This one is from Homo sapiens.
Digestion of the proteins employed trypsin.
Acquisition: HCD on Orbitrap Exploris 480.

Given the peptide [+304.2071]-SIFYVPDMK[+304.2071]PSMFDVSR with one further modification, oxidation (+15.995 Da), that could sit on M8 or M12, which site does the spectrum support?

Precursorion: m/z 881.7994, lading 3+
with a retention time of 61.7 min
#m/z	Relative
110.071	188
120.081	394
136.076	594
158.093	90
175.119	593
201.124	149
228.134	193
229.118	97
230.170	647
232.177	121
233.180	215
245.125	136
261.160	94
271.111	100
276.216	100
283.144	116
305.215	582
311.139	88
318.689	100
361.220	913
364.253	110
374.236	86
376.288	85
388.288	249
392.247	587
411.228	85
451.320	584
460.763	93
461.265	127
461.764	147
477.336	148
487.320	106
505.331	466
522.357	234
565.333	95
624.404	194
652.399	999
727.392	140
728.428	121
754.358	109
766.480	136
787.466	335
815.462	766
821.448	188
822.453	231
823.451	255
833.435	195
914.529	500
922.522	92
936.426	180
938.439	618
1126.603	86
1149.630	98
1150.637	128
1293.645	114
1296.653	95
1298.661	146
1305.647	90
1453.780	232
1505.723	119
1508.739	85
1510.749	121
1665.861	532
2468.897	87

There is a fit between y6 at 754.358 and y8 at 938.439 and M8, and none between y6 at 754.358 and y8 at 938.439 and M12. Site = M8; peptide = [+304.2071]-SIFYVPDM[+15.9949]K[+304.2071]PSMFDVSR.

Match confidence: 0.99
Peak labels:
652.399: b3
361.220: y3
815.462: b4
938.439: y8
136.076: Y immonium
175.119: y1
392.247: b1
305.215: tag ion
1665.861: y12-64
914.529: b5
505.331: b2
120.081: F immonium
787.466: a4
1453.780: y10-64
624.404: a3
477.336: a2
245.125: y2-17
283.144: FY-28 internal
364.253: a1
754.358: y6
487.320: b2-18
261.160: IF internal
158.093: y1-17
311.139: FY internal
1126.603: b7